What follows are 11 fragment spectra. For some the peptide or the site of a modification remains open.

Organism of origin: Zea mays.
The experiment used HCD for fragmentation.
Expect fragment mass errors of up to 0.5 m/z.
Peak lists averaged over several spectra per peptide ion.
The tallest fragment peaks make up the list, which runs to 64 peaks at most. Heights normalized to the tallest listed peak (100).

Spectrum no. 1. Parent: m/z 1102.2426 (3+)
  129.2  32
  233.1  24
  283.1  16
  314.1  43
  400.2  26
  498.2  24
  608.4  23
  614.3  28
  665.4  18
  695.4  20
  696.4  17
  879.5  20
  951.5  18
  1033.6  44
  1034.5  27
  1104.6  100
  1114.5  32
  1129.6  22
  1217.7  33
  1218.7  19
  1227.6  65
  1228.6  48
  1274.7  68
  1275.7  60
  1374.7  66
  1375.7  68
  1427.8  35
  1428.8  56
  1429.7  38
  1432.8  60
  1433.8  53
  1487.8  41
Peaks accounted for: b12++ at 614.3, b8-H2O at 695.4, b10 at 951.5, y9 at 1033.6, y9 iso1 at 1034.5, y10 at 1104.6, b11 at 1114.5, y11 at 1217.7, y11 iso1 at 1218.7, b12 at 1227.6, b12 iso1 at 1228.6, y12 at 1274.7, y12 iso1 at 1275.7, b13 at 1374.7, y13 at 1375.7, y14 at 1432.8, y14 iso1 at 1433.8, b14 at 1487.8
Candidates:
1. VVGGTLADHTYLFLGAGEAGTGIAELIALEMSK (confidence 0.90)

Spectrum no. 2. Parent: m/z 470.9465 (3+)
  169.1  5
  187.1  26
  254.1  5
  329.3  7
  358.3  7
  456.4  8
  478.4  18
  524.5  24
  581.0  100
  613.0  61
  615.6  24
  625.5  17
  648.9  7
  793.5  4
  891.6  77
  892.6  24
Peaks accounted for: b2-H2O at 169.1, b2 at 187.1, b4 at 456.4, y8++ at 478.4, y10++ at 613.0
Candidates:
1. VSLRPPM(+15.99)LQVVR (confidence 0.60)

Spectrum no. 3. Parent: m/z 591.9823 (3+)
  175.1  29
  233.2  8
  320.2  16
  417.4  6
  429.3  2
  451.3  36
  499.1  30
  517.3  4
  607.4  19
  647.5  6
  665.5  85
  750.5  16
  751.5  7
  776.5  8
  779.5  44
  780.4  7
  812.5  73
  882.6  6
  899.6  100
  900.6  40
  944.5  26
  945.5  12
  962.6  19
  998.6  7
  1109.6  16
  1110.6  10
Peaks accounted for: y1 at 175.1, b2 at 320.2, b7-H2O++ at 429.3, y3 at 451.3, y8++ at 499.1, y5-H2O at 647.5, y5 at 665.5, a6 at 750.5, y6 at 812.5, y7-NH3 at 882.6, y7 at 899.6, y7 iso1 at 900.6, b8-H2O at 944.5, b8-H2O iso1 at 945.5, b8 at 962.6, b9 at 1109.6, b9 iso1 at 1110.6
Candidates:
1. YRFPDVPSFLTYIR (confidence 0.99)

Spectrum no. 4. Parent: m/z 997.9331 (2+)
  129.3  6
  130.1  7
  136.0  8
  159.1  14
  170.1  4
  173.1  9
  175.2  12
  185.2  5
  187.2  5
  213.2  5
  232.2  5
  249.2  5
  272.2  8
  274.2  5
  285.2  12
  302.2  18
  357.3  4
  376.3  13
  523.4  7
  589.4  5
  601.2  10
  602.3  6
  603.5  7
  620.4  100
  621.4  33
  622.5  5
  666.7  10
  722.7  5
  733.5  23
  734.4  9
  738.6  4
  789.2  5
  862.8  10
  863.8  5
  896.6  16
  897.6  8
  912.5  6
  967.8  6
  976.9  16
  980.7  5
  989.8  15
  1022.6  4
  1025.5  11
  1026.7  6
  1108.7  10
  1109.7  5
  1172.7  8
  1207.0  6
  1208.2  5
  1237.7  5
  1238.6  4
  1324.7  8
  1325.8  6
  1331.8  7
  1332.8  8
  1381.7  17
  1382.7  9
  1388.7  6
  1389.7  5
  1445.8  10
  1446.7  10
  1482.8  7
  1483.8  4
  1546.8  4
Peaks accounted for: immonium Y at 136.0, y1 at 175.2, y2 at 232.2, a2 at 274.2, b2-NH3 at 285.2, b2 at 302.2, y4 at 376.3, y5 at 523.4, b5-H2O at 589.4, y6-NH3 at 603.5, y6 at 620.4, y6 iso1 at 621.4, y7 at 733.5, y7 iso1 at 734.4, y8 at 896.6, y8 iso1 at 897.6, precursor-NH3++ at 989.8, y9 at 1025.5, y9 iso1 at 1026.7, y10 at 1172.7, y12 at 1388.7, y12 iso1 at 1389.7, y13 at 1445.8, y13 iso1 at 1446.7, y14 at 1546.8
Candidates:
1. WDFTGSEM(+15.99)EYLPFGSGR (confidence 0.99)

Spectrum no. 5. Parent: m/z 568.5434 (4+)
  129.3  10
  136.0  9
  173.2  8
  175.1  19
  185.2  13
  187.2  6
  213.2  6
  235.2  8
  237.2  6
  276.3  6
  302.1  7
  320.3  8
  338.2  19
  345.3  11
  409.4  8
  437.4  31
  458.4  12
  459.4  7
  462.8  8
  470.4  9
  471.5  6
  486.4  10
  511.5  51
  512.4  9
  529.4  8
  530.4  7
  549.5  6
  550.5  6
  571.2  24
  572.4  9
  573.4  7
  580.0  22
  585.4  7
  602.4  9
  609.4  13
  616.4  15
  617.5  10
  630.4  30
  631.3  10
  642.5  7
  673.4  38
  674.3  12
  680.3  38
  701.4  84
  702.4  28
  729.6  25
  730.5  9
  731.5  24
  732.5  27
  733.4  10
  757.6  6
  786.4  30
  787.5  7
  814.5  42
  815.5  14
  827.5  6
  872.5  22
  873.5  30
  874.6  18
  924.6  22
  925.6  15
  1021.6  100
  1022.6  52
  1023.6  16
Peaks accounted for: y1 at 175.1, y3 at 437.4, y8++ at 462.8, b4 at 486.4, y9++ at 511.5, y10++ at 580.0, a6 at 602.4, y5 at 609.4, b6 at 630.4, b6 iso1 at 631.3, y12++ or y6 at 680.3, b7 at 701.4, b7 iso1 at 702.4, y13++ at 729.6, b8 at 814.5, b8 iso1 at 815.5, y7 at 827.5, y8 at 924.6, y8 iso1 at 925.6, y9 at 1021.6, y9 iso1 at 1022.6
Candidates:
1. VRDDSGALVTVHPPFAGDYVR (confidence 0.99)

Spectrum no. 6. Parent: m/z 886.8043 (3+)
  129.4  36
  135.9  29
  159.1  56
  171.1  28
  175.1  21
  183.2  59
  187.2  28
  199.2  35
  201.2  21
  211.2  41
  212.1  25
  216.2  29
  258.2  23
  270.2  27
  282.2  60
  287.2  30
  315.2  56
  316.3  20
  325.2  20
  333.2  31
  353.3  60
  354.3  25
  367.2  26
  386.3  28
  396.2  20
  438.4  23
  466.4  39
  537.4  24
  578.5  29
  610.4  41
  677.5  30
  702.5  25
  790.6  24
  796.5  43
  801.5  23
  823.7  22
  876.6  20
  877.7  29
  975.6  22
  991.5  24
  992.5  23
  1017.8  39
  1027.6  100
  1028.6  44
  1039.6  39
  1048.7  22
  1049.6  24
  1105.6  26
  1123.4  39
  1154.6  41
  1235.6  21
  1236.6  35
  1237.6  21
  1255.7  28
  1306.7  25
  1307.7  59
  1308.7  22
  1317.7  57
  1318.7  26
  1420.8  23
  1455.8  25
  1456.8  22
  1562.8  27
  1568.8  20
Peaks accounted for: a2 at 159.1, y3++ at 175.1, b2 at 187.2, y2-H2O at 216.2, b3 at 258.2, a4 at 287.2, b4 at 315.2, a5 at 386.3, b5-H2O at 396.2, b15++ or y6 at 702.5, y7 at 801.5, b11 at 991.5, y19++ at 1017.8, y9 at 1027.6, y9 iso1 at 1028.6, y21++ at 1123.4, y24++ at 1236.6, y11 at 1255.7, y13 at 1455.8, y13 iso1 at 1456.8, y14 at 1568.8
Candidates:
1. VSAGVPNPGLVVLSLEVPEVSHEDSK (confidence 0.99)

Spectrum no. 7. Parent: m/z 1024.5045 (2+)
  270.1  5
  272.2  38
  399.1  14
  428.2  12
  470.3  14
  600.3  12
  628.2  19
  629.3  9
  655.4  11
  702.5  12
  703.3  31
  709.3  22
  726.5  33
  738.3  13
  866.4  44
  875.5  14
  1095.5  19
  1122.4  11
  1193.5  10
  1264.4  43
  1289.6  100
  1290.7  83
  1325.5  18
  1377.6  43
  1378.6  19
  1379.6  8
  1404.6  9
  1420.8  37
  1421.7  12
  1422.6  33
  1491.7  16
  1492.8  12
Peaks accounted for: a2 at 272.2, b3 at 428.2, y4 at 470.3, a5 at 600.3, b5 at 628.2, b5 iso1 at 629.3, y7 at 655.4, y8 at 726.5, y13 at 1289.6, y13 iso1 at 1290.7, y14 at 1420.8, y14 iso1 at 1421.7, y15 at 1491.7, y15 iso1 at 1492.8
Candidates:
1. WIQEAMPDHVDAAGGPVVR (confidence 0.90)

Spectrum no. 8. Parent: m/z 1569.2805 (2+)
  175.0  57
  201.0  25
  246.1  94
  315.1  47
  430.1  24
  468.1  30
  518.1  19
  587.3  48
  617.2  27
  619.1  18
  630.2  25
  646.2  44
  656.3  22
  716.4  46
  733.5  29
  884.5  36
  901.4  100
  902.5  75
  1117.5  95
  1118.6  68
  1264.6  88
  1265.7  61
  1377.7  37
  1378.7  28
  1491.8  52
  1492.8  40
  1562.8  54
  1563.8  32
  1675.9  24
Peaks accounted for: y1 at 175.0, y2 at 246.1, y5 at 587.3, b6 at 646.2, y6 at 716.4, b7 at 733.5, y8-NH3 at 884.5, y8 at 901.4, y10 at 1117.5, y10 iso1 at 1118.6, y11 at 1264.6, y11 iso1 at 1265.7, y12 at 1377.7, y12 iso1 at 1378.7, y13 at 1491.8, y13 iso1 at 1492.8, y14 at 1562.8, y14 iso1 at 1563.8, y15 at 1675.9
Candidates:
1. VYVGNLSWGVDNSALANLFSEQGEVLEAR (confidence 0.90)

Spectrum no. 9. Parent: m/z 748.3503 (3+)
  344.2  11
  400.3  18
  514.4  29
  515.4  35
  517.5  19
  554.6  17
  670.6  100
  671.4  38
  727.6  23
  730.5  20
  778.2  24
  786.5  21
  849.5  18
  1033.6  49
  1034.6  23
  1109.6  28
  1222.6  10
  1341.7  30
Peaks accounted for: y3 at 400.3, y4 at 514.4, b10-H2O++ at 515.4, y9++ at 517.5, y6 at 670.6, y6 iso1 at 671.4, y13++ at 727.6, y14++ at 778.2, y9 at 1033.6, y9 iso1 at 1034.6
Candidates:
1. WGSDENTLGSYTFDGVNKPR (confidence 0.90)

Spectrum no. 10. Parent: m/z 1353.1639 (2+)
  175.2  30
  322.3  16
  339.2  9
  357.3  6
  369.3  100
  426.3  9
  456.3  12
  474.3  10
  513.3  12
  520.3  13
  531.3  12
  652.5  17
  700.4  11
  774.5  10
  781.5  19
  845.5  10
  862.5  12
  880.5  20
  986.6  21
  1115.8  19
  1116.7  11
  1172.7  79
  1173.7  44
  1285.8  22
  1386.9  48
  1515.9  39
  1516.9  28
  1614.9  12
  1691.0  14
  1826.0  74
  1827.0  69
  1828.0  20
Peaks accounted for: y1 at 175.2, a2 at 322.3, y3 at 369.3, b4-H2O at 520.3, y6 at 652.5, b7-H2O at 862.5, b7 at 880.5, y10 at 1115.8, y10 iso1 at 1116.7, y11 at 1172.7, y11 iso1 at 1173.7, y12 at 1285.8, y13 at 1386.9, y14 at 1515.9, y14 iso1 at 1516.9, y15 at 1614.9, y17 at 1826.0, y17 iso1 at 1827.0
Candidates:
1. YWSTVNEPNVETIGGYDQGILPPR (confidence 0.90)

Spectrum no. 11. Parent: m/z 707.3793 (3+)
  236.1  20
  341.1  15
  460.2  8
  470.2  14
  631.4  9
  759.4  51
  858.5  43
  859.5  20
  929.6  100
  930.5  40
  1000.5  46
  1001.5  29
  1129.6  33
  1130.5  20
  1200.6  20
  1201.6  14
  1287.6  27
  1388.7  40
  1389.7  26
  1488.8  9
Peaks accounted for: y6 at 759.4, y7 at 858.5, y7 iso1 at 859.5, y8 or y17++ at 929.6, y9 at 1000.5, y9 iso1 at 1001.5, y10 at 1129.6, y10 iso1 at 1130.5, y11 at 1200.6, y11 iso1 at 1201.6, y12 at 1287.6, y13 at 1388.7, y13 iso1 at 1389.7
Candidates:
1. YVEQLVTSAEAAVEEVVKR (confidence 0.90)